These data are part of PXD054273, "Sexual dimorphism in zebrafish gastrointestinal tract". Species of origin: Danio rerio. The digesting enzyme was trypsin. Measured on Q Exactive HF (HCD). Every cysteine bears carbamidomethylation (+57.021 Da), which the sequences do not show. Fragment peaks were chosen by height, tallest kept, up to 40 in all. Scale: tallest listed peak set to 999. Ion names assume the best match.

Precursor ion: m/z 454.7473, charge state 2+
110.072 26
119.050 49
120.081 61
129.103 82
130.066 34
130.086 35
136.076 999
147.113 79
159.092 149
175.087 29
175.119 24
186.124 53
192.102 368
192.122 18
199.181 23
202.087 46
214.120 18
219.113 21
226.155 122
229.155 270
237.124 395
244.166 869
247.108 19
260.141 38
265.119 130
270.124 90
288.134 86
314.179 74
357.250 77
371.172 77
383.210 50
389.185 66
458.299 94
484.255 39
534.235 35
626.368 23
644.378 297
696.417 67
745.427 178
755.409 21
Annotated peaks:
y1-H2O 129.10
y1-NH3 130.09
imm Y 136.08
y1 147.11
imm W 159.09
y2-H2O 226.16
a2 237.12
y2 244.17
b2-H2O 247.11
TW-CO internal 260.14
b2 265.12
TW-H2O internal 270.12
TW internal 288.13
y5-NH3^2+ 314.18
y3 357.25
TWT-H2O internal 371.17
TWT internal 389.19
y4 458.30
b4-H2O 534.24
y5-H2O 626.37
y5 644.38
y6 745.43
Potential peptides: {"YTWTIPK": "firm"}
Mods: none | Monoisotopic mass: 907.4804 Da | Precursor error: -0.3 ppm | Matched intensity: 77% | Cleavages seen: 6 of 6 | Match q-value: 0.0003 | From protein: ferroxidase (hephl1a, X1WD76) | Position in protein: 854-860 | Measured neutral mass: 907.480 Da